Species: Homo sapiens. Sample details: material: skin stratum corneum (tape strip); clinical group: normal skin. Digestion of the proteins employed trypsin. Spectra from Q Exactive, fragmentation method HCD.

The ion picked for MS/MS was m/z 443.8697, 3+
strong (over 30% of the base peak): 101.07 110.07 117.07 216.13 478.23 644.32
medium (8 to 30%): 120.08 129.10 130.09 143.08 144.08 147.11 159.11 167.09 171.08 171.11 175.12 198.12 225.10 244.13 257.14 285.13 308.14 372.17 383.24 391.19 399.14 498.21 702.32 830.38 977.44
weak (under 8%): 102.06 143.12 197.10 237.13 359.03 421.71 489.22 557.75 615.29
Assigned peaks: 175.12 is y1 +R; 391.19 is y3 +SE; 478.23 is y4 +S; 615.29 is y5 +H; 702.32 is y6 +S; 830.38 is y7 +Q; 977.44 is y8 +F; 489.22 is y8²⁺; 557.75 is y9²⁺ +H; 101.07 is a1; 372.17 is int SHF; 102.06 is imm E; 110.07 is imm H; 120.08 is imm F
Ranking:
- [Carbamidomethyl]-ASHFQSHSSER (45%)
- ASH[Carbamidomethyl]FQSHSSER (10%)
The site of the modification is ambiguous.
Observed mass: 1328.587 Da